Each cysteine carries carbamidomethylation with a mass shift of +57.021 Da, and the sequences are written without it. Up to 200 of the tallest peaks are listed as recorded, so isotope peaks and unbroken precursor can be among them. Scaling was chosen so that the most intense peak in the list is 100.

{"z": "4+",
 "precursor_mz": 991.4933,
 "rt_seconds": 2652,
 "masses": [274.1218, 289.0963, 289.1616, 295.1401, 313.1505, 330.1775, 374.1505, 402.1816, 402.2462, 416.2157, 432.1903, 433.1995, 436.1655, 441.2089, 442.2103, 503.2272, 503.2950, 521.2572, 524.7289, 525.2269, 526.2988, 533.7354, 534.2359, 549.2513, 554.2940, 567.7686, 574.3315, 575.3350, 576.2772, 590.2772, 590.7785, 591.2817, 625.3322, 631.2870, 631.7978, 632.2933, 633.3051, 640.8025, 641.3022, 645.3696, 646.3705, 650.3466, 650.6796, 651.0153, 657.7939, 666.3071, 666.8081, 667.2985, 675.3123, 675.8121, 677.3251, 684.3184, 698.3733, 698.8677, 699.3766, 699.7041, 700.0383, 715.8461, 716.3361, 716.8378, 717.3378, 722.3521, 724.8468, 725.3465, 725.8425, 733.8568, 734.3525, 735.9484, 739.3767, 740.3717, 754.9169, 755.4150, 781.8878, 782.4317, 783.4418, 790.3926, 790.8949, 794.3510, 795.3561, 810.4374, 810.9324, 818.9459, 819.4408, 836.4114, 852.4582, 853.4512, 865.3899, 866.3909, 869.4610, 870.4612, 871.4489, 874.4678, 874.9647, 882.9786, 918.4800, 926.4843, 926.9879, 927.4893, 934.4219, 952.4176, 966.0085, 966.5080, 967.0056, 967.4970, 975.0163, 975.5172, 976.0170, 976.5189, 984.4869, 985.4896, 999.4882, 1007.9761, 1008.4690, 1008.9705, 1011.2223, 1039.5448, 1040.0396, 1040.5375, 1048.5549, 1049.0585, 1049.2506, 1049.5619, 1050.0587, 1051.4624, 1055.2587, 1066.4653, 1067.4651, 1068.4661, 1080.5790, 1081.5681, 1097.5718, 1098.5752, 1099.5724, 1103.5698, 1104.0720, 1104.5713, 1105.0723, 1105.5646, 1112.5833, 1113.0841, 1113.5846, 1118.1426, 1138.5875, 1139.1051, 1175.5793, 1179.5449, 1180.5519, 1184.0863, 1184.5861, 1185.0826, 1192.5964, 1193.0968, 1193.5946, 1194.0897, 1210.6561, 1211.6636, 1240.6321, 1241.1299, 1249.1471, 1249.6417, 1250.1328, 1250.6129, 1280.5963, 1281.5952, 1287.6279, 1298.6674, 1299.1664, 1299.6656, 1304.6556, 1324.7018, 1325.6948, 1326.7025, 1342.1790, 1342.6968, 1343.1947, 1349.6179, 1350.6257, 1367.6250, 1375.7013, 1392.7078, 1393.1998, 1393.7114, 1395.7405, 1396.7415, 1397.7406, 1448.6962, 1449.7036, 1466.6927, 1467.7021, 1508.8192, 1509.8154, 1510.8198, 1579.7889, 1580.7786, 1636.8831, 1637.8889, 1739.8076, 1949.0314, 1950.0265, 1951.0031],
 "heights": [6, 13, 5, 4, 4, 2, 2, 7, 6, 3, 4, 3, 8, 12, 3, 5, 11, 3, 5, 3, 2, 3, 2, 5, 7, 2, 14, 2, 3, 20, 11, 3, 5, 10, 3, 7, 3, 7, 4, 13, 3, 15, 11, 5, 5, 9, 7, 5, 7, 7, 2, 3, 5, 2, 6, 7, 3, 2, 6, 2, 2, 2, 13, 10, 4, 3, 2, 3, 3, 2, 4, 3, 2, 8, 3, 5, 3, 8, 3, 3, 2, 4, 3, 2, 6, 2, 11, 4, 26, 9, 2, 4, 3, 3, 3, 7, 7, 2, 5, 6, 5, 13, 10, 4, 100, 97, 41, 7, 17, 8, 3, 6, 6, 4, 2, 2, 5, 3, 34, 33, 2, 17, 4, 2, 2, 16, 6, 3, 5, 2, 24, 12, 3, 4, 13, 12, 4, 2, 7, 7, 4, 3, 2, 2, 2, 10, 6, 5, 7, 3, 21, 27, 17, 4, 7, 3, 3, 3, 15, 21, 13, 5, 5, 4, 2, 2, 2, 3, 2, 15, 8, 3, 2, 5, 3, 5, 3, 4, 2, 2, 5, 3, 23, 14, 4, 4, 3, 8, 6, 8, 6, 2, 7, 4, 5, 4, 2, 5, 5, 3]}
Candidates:
  [+43.0058]-KEMAQYASNITSVLCQFPSQQIANILDSHAATLNR [45%]
What each peak is: 274.1218 -> internal-LC | 289.0963 -> internal-CQ | 289.1616 -> y2 | 295.1401 -> internal-PSQ-H2O | 313.1505 -> internal-PSQ | 402.1816 -> internal-LCQ | 402.2462 -> y3 | 416.2157 -> internal-SNIT | 432.1903 -> b3 | 433.1995 -> b7++ | 436.1655 -> internal-CQF | 441.2089 -> internal-PSQQ | 442.2103 -> internal-PSQQ isotope | 503.2272 -> b4 | 503.2950 -> y4 | 524.7289 -> b9-H2O++ | 525.2269 -> b9-H2O++ isotope | 533.7354 -> b9++ | 534.2359 -> b9++ isotope | 549.2513 -> internal-LCQF | 554.2940 -> internal-PSQQI | 574.3315 -> y5 | 575.3350 -> y5 isotope | 590.2772 -> b10++ | 590.7785 -> b10++ isotope | 591.2817 -> b10++ 2nd isotope | 625.3322 -> internal-PSQQIA | 631.2870 -> b5 | 631.7978 -> b11-H2O++ | 632.2933 -> b5 isotope | 640.8025 -> b11++ | 641.3022 -> b11++ isotope | 645.3696 -> y6 | 646.3705 -> y6 isotope | 650.3466 -> y18+++ | 650.6796 -> y18+++ isotope | 651.0153 -> y18+++ 2nd isotope | 675.3123 -> b12-H2O++ | 675.8121 -> b12-NH3++ | 684.3184 -> b12++ | 698.3733 -> y13++ | 699.3766 -> y19+++ | 724.8468 -> b13-H2O++ | 725.3465 -> b13-H2O++ isotope | 725.8425 -> b13-H2O++ 2nd isotope | 733.8568 -> b13++ | 734.3525 -> b13++ isotope | 754.9169 -> y14++ | 755.4150 -> y14++ isotope | 781.8878 -> b14-NH3++ | 782.4317 -> y7 | 783.4418 -> y7 isotope | 790.3926 -> b14++ | 790.8949 -> b14++ isotope | 794.3510 -> b6 | 795.3561 -> b6 isotope | 810.4374 -> y15-NH3++ | 810.9324 -> y15-NH3++ isotope | 818.9459 -> y15++ | 819.4408 -> y15++ isotope | 865.3899 -> b7 | 866.3909 -> b7 isotope | 869.4610 -> y8 | 870.4612 -> y8 isotope | 874.4678 -> y16-NH3++ | 874.9647 -> y16-NH3++ isotope | 882.9786 -> y16++ | 926.4843 -> y17++ | 926.9879 -> y17++ isotope | 927.4893 -> y17++ 2nd isotope | 952.4176 -> b8 | 966.0085 -> y18-H2O++ | 966.5080 -> y26+++ | 975.0163 -> y18++ | 975.5172 -> y18++ isotope | 976.0170 -> y18++ 2nd isotope | 976.5189 -> y18++ 3rd isotope | 984.4869 -> y9 | 985.4896 -> y9 isotope | 1007.9761 -> b17++ | 1008.4690 -> b17++ isotope | 1008.9705 -> b17++ 2nd isotope | 1039.5448 -> y19-H2O++ | 1040.0396 -> y19-NH3++ | 1040.5375 -> y19-NH3++ isotope | 1048.5549 -> y19++ | 1049.0585 -> y19++ isotope | 1049.5619 -> y19++ 2nd isotope | 1050.0587 -> y19++ 3rd isotope | 1066.4653 -> b9 | 1067.4651 -> b9 isotope | 1068.4661 -> b9 2nd isotope | 1097.5718 -> y10 | 1098.5752 -> y10 isotope | 1099.5724 -> y10 2nd isotope | 1103.5698 -> y20-H2O++ | 1104.0720 -> y20-NH3++ | 1104.5713 -> y20-NH3++ isotope | 1105.0723 -> y20-NH3++ 2nd isotope | 1105.5646 -> y20-NH3++ 3rd isotope | 1112.5833 -> y20++ | 1113.0841 -> y20++ isotope | 1113.5846 -> y20++ 2nd isotope | 1179.5449 -> b10 | 1180.5519 -> b10 isotope | 1184.0863 -> y21-NH3++ | 1184.5861 -> y21-NH3++ isotope | 1185.0826 -> y21-NH3++ 2nd isotope | 1192.5964 -> y21++ | 1193.0968 -> y21++ isotope | 1193.5946 -> y21++ 2nd isotope | 1194.0897 -> y21++ 3rd isotope | 1210.6561 -> y11 | 1211.6636 -> y11 isotope | 1240.6321 -> y22-NH3++ | 1241.1299 -> y22-NH3++ isotope | 1249.1471 -> y22++ | 1249.6417 -> y22++ isotope | 1250.1328 -> y22++ 2nd isotope | 1280.5963 -> b11 | 1281.5952 -> b11 isotope | 1298.6674 -> y23++ | 1299.1664 -> y23++ isotope | 1299.6656 -> y23++ 2nd isotope | 1324.7018 -> y12 | 1325.6948 -> y12 isotope | 1326.7025 -> y12 2nd isotope | 1342.1790 -> y24++ | 1349.6179 -> b12-H2O | 1350.6257 -> b12-H2O isotope | 1367.6250 -> b12 | 1392.7078 -> y25++ | 1393.1998 -> y25++ isotope | 1393.7114 -> y25++ 2nd isotope | 1395.7405 -> y13 | 1396.7415 -> y13 isotope | 1397.7406 -> y13 2nd isotope | 1448.6962 -> b13-H2O | 1449.7036 -> b13-H2O isotope | 1466.6927 -> b13 | 1467.7021 -> b13 isotope | 1508.8192 -> y14 | 1509.8154 -> y14 isotope | 1510.8198 -> y14 2nd isotope | 1579.7889 -> b14 | 1636.8831 -> y15 | 1637.8889 -> y15 isotope | 1739.8076 -> b15 | 1949.0314 -> y18 | 1950.0265 -> y18 isotope

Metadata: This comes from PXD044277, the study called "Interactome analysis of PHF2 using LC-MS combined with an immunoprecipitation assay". organism=Homo sapiens. Experimental condition: strain: HepG2; material: cells; genotype: overexpression of Flag/SBP-tagged PHF2; extract: streptavidin affinity pull-down; treatment: bait: Flag/SBP-PHF2. Digested with trypsin. Peptides were fragmented with HCD and the spectra were recorded on Q Exactive.